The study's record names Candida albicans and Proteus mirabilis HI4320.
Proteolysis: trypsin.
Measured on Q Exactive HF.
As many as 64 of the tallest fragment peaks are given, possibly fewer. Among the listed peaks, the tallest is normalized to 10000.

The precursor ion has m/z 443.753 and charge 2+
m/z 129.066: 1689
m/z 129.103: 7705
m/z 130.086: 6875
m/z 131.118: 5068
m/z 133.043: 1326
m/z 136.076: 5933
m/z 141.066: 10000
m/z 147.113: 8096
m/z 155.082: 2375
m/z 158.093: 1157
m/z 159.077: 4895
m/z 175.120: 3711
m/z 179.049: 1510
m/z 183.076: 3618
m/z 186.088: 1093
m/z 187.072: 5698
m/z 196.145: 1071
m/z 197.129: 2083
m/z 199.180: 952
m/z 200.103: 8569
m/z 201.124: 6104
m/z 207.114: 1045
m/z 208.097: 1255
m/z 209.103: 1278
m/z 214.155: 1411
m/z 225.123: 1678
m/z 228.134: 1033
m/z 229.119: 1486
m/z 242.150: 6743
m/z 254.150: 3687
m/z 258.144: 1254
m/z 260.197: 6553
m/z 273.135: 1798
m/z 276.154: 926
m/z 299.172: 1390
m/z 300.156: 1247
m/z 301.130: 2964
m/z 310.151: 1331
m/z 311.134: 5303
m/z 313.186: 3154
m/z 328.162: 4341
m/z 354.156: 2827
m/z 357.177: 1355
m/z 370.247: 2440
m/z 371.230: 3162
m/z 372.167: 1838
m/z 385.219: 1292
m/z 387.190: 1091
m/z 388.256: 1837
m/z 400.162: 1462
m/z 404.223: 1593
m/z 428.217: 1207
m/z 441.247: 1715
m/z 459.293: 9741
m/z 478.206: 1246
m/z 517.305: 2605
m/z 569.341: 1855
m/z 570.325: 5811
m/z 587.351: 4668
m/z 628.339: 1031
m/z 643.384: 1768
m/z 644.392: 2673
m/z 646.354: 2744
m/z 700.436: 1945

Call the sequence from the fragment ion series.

Precursor (2+) at m/z 443.753: neutral mass 885.491 Da.

y ladder, starting at 19.018 for water plus a proton, read from the C-terminus:
y1 147.113: +128.095 = K
y2 260.197: +113.084 = L/I
y3 388.256: +128.059 = Q
y4 459.293: +71.037 = A
y5 587.351: +128.058 = Q
y6 700.436: +113.085 = L/I
The last y ion falls 186.06 short of MH+, which corresponds to a mass that would fit W, or A + D, or E + G

Beginning at a proton (1.007), read the b ions from the N-terminus:
b(n) 187.072: +186.065 = a mass that would fit W, or A + D, or E + G
b(n) 300.156: +113.084 = L/I
b(n) 428.217: +128.061 = Q

Partial sequence: [186.065]LQAQLK. Each L may be isoleucine.

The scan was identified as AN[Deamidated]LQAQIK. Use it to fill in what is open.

AN[Deamidated] weighs 186.064, for the gap of 186.065.
Whole peptide: calculated 885.492 Da, measured 885.491.

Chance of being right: 98%
Ions assigned:
459.293	y4
147.113	y1
129.103	y1-H2O
130.086	y1-NH3
260.197	y2
570.325	y5-NH3
187.072	b2
159.077	a2
587.351	y5
328.162	int. QAQ
371.230	y3-NH3
313.186	int. LQA
370.247	y3-H2O
700.436	y6
388.256	y3
441.247	int. LQAQ
357.177	int. N[Deamidated]LQ
300.156	b3
428.217	b4